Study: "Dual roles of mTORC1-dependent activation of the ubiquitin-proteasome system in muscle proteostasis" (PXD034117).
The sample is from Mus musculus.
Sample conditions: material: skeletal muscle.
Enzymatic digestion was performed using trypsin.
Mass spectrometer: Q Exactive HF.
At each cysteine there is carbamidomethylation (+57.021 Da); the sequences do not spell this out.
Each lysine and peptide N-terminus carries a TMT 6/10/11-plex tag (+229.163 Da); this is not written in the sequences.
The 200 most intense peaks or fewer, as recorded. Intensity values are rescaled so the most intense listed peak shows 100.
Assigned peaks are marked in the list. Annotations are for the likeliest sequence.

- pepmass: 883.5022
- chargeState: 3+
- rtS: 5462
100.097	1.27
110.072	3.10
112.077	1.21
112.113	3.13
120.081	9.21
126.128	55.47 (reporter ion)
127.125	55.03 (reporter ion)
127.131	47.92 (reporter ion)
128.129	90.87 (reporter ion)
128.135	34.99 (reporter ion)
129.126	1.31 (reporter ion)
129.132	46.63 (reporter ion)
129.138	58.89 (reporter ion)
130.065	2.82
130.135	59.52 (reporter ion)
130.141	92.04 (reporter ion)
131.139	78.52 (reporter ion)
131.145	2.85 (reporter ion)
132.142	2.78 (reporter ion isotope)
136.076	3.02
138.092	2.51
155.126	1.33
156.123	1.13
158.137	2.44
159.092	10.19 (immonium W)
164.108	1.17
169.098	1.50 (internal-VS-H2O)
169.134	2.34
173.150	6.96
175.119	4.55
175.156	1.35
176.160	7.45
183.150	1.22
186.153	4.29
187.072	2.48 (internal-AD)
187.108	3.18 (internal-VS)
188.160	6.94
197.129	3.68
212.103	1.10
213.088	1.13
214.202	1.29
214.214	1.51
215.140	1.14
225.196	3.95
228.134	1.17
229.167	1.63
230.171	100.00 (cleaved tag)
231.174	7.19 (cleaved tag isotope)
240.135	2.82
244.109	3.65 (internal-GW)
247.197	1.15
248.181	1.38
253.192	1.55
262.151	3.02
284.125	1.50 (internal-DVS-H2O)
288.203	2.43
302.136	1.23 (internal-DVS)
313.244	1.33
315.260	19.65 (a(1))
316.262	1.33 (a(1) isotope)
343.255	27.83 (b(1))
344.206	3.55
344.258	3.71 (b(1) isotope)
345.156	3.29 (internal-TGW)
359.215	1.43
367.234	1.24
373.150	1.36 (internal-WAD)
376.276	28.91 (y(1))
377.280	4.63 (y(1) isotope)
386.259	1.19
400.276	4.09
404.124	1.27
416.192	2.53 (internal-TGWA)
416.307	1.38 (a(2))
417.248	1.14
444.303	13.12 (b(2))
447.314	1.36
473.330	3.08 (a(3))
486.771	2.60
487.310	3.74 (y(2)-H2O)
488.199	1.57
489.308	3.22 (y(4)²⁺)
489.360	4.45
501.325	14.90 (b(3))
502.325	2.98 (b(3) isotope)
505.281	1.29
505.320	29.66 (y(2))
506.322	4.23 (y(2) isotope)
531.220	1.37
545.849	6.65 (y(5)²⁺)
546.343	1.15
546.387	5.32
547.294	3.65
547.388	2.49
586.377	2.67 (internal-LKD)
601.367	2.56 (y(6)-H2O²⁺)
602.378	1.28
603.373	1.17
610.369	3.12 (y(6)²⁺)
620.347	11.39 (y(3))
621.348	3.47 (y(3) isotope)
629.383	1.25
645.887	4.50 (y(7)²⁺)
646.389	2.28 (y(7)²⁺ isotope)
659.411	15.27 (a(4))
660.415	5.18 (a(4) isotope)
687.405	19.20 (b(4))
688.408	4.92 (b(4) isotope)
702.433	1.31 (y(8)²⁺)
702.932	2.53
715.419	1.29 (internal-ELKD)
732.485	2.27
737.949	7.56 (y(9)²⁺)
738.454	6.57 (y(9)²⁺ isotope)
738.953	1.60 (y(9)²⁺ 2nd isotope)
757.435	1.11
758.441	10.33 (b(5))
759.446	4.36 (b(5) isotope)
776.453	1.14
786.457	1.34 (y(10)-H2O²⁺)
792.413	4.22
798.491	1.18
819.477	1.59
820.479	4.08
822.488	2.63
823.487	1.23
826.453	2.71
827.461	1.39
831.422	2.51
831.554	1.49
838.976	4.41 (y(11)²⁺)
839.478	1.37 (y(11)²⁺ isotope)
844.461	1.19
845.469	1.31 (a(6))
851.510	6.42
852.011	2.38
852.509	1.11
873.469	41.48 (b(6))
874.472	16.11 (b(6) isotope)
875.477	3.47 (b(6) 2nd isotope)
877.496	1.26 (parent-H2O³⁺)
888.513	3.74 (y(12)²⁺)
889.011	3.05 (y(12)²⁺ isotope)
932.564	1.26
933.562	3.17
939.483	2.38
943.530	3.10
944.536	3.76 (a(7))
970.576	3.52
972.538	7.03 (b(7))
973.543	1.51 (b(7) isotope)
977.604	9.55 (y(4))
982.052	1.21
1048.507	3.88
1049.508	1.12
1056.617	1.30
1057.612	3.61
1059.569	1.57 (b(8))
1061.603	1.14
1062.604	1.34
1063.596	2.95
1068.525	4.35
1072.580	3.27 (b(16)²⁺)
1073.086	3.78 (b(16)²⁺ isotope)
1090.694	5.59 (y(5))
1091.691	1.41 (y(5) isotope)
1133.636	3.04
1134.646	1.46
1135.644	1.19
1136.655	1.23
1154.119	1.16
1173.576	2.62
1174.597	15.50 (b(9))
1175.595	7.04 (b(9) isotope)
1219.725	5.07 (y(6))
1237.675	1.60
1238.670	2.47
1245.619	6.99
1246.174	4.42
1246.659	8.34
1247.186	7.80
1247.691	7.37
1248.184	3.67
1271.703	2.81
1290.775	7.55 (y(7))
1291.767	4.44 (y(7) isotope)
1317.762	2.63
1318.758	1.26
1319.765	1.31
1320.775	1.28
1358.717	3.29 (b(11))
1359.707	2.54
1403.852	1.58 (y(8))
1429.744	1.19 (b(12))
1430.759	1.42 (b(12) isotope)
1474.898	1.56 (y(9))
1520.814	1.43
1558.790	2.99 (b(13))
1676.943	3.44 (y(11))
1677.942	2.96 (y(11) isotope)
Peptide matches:
1. LTGWADVSDALAELKDEK - high, 99%
Formula: C110[13C]12H197N24[15N]3O37
Share of listed intensity explained: 81%
Bonds covered: 17 of 17
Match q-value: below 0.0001
Protein: Solute carrier family 2, facilitated glucose transporter member 4 (Slc2a4, P14142)
Stretches of unproven order: none